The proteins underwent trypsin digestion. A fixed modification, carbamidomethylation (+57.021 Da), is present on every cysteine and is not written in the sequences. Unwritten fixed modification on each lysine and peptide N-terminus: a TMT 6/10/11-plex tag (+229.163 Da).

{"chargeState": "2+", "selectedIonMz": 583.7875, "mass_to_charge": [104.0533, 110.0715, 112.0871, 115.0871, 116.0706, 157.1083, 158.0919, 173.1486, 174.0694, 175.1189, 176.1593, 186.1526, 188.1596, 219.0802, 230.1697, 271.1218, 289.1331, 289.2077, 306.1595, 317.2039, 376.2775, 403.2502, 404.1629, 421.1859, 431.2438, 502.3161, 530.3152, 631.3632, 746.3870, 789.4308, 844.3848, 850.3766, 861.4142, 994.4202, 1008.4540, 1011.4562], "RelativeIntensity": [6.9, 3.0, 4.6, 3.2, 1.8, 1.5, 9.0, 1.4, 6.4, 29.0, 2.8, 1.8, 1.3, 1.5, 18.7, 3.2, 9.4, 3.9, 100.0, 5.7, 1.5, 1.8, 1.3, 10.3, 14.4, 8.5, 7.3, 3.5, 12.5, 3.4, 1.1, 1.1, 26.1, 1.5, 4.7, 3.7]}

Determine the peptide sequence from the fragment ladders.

A neutral mass of 1165.560 Da follows from the precursor at m/z 583.7875 with charge 2+.

The y ions, taken from the C-terminus, build up from water plus a proton (19.018):
y1 175.1189: +156.1011 = R
y2 306.1595: +131.0406 = M
y3 421.1859: +115.0264 = D
y? 850.3766: +429.1907 = residues left unassigned
What remains between the final y ion and the whole peptide (MH+)? 316.19 = S with the terminal +229.16

b ladder, starting at 1.007 for a proton, read from the N-terminus:
b1 317.2039: +316.1966 = S with the terminal +229.16
b2 431.2438: +114.0399 = N
b3 530.3152: +99.0714 = V
b4 631.3632: +101.0480 = T
b5 746.3870: +115.0238 = D
b6 861.4142: +115.0272 = D
(MH+ - H2O) less the final b ion: 287.14 = possibly M + R, or T + W

SNVTDDMR matches; calculated mass 1165.560 Da.

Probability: 99%
Labelled peaks: {"y(1) +R": 175.1189, "y(2) +M": 306.1595, "y(3) +D": 421.1859, "y(7)": 850.3766, "b(1) +S": 317.2039, "b(2) +N": 431.2438, "b(3) +V": 530.3152, "b(4) +T": 631.3632, "b(5) +D": 746.3870, "b(6) +D": 861.4142, "y(1)-18": 157.1083, "y(1)-17": 158.0919, "y(2)-17": 289.1331, "y(3)-17": 404.1629, "b(6)-17": 844.3848, "a(1)": 289.2077, "a(2)": 403.2502, "a(3)": 502.3161, "immonium M": 104.0533, "immonium R-17": 112.0871, "whole tag": 230.1697}